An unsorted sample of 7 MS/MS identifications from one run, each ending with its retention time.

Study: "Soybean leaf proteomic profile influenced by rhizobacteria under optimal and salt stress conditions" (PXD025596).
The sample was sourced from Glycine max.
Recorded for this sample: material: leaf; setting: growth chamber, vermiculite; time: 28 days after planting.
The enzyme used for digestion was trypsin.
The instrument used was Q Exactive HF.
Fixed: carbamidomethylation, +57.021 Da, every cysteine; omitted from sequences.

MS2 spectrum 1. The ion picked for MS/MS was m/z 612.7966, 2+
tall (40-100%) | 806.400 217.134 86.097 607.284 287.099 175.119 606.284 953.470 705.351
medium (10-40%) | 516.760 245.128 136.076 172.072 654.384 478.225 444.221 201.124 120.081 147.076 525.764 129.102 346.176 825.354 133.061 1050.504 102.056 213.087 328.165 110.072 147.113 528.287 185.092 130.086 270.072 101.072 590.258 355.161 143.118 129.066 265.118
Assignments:
175.119 → y1
478.225 → y4
606.284 → y5
705.351 → y6
806.400 → y7
953.470 → y8
525.764 → y9++
516.760 → y9-H2O++
147.076 → a2
328.165 → int(PFT-H2O)
346.176 → int(PFT)
101.072 → imm. Q
102.056 → imm. E
120.081 → imm. F
Possible identities:
* SSPFTVQSSER - 99%
Retention time: 58.5 min

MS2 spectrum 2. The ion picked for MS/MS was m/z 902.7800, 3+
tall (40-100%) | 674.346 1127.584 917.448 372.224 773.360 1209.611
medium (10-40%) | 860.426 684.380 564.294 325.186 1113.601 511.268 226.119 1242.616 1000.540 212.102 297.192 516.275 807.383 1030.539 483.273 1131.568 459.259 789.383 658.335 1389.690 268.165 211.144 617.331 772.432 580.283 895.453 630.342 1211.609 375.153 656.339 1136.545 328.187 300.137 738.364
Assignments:
372.224 → y3
459.259 → y4
516.275 → y5
617.331 → y6
674.346 → y7
860.426 → y8
917.448 → y9
1030.539 → y10
1127.584 → y11
564.294 → y11++
1242.616 → y12
1389.690 → y13
807.383 → b8
1131.568 → b12
656.339 → y7-H2O
789.383 → b8-H2O
211.144 → int(PL)
212.102 → int(PGG)
226.119 → int(PQ)
268.165 → int(PLG)
325.186 → int(PGGL)
375.153 → int(TGTD)
511.268 → int(PGGLW)
658.335 → int(PGGLWF)
Possible identities:
* LTGTDVGYPGGLWFDPLGWGTGSPQK - 99%
Retention time: 136.4 min

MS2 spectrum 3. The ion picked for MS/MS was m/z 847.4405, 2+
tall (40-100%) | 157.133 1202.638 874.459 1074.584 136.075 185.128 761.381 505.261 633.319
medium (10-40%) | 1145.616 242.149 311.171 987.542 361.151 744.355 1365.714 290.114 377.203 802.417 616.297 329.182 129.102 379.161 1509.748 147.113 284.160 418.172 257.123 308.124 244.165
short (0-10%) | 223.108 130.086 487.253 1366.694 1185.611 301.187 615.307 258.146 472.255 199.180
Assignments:
147.113 → y1
377.203 → y3
505.261 → y4
633.319 → y5
761.381 → y6
874.459 → y7
987.542 → y8
1074.584 → y9
1145.616 → y10
1202.638 → y11
1509.748 → y14
185.128 → b2
242.149 → b3
329.182 → b4
129.102 → y1-H2O
130.086 → y1-NH3
258.146 → y2-H2O
487.253 → y4-H2O
615.307 → y5-H2O
616.297 → y5-NH3
744.355 → y6-NH3
1185.611 → y11-NH3
311.171 → b4-H2O
802.417 → b9-H2O
157.133 → a2
301.187 → a4
257.123 → int(QQ)
290.114 → int(GSY-H2O)
308.124 → int(GSY)
379.161 → int(SYGA)
136.075 → imm. Y
Possible identities:
* AIGSYGASIIQQQTEK - 99%
Retention time: 84.4 min

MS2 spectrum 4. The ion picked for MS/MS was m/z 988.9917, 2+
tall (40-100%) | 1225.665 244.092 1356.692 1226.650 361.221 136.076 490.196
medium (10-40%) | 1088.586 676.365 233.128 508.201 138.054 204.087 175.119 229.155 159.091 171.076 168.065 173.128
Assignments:
175.119 → y1
361.221 → y3
676.365 → y6
1088.586 → y10
1225.665 → y11
1356.692 → y12
244.092 → b2
508.201 → b4
490.196 → b4-H2O
136.076 → imm. Y
Possible identities:
* ENYTIMHLDLASLDSVR - 99%
Retention time: 112.3 min

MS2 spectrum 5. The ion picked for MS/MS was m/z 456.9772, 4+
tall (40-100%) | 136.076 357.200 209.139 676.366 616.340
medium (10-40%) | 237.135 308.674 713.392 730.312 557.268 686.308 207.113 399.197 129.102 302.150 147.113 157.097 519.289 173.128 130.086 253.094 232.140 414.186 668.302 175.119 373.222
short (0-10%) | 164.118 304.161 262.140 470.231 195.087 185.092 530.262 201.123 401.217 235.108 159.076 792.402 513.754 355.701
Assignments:
147.113 → y1
262.140 → y2
399.197 → y3
470.231 → y4
557.268 → y5
686.308 → y6
235.108 → b2
513.754 → b10++
129.102 → y1-H2O
130.086 → y1-NH3
668.302 → y6-H2O
207.113 → a2
136.076 → imm. Y
Possible identities:
* YAGHKPSVDAIESAHDK - 99%
Retention time: 49.5 min

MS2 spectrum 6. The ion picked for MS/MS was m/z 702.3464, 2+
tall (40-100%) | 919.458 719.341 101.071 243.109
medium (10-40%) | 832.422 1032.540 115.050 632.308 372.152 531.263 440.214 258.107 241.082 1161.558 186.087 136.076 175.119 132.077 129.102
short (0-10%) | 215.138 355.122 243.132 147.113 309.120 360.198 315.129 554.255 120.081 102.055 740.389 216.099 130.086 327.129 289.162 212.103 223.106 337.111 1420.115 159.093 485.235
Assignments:
175.119 → y1
289.162 → y3
360.198 → y4
531.263 → y6
632.308 → y7
719.341 → y8
832.422 → y9
919.458 → y10
1032.540 → y11
115.050 → b2
243.109 → b3
372.152 → b4
485.235 → b5
355.122 → b4-NH3
554.255 → b6-H2O
186.087 → int(GQ)
215.138 → int(EL-CO)
243.132 → int(EL)
258.107 → int(QE)
315.129 → int(GQE)
101.071 → imm. Q
102.055 → imm. E
Possible identities:
* GGQELSLSTGNAGGR - 99%
Retention time: 59.5 min

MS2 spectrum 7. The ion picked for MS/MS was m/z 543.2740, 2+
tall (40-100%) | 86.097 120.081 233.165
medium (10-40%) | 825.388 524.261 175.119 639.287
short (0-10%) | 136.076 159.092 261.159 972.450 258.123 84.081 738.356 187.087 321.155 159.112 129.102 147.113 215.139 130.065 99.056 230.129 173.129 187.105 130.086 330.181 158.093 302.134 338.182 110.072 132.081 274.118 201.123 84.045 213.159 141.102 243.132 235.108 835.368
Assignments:
175.119 → y1
338.182 → y2
524.261 → y3
639.287 → y4
738.356 → y5
825.388 → y6
972.450 → y7
261.159 → b2
158.093 → y1-NH3
321.155 → y2-NH3
330.181 → b3-H2O
233.165 → a2
159.112 → int(SV-CO)
187.105 → int(SV)
235.108 → int(FS)
302.134 → int(SVD)
86.097 → imm. L/I
120.081 → imm. F
136.076 → imm. Y
159.092 → imm. W
Possible identities:
* LFSVDWYR - 99%
Retention time: 104.4 min